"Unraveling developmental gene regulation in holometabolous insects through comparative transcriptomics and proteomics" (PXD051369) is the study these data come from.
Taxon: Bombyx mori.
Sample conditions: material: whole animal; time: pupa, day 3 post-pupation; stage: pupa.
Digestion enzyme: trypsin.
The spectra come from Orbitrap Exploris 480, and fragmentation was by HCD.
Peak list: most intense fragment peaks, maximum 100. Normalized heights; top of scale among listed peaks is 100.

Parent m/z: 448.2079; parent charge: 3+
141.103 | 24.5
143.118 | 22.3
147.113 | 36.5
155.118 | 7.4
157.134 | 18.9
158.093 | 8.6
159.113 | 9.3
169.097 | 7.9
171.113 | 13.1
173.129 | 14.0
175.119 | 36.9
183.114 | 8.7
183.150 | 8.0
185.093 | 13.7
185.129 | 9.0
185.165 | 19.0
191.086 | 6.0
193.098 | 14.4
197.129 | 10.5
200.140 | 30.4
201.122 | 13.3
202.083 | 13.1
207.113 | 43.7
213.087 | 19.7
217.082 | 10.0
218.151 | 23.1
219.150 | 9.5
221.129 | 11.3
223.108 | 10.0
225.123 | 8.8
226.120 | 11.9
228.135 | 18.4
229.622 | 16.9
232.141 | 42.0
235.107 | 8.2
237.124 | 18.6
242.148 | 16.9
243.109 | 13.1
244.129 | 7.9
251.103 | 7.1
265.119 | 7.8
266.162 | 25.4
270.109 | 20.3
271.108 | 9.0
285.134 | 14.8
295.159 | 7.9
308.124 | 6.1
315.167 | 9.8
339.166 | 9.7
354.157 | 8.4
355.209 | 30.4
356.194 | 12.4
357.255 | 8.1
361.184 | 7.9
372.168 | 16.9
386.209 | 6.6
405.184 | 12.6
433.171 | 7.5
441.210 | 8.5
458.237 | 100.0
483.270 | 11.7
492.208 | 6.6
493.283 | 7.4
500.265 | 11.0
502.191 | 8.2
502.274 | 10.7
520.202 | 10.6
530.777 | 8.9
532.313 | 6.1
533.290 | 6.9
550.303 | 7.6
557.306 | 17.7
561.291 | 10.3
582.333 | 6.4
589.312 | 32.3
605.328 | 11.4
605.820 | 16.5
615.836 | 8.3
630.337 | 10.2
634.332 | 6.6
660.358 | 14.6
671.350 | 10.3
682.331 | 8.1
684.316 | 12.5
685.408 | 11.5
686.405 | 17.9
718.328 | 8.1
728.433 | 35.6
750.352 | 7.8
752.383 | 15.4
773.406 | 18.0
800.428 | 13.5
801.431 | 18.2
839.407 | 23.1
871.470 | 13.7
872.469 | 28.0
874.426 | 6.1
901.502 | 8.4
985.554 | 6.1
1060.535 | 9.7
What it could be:
1. APDGYSYSFHKA [0.90]
Mods: none | Monoisotopic mass: 1341.5990 Da | Bonds covered: 6 of 11 | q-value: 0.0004 | Measured neutral mass: 1341.602 Da | Residues the ladder does not order: A1-P2, D3-Y5, S6-Y7, K11-A12
Ions assigned: a2 = 141.10, b2 = 169.10, y2-H2O = 200.14, y2-NH3 = 201.12, y2 = 218.15, y5++ = 295.16, y3 = 355.21, y4 = 502.27, y5 = 589.31, y7 = 839.41
Looks chimeric with: IQNLADKVPEGR, charge 3, m/z 447.25; its peaks: y1 = 175.12, y2 = 232.14, b3 = 356.19, y3 = 361.18, y4 = 458.24, y5 = 557.31, y7 = 800.43, y8 = 871.47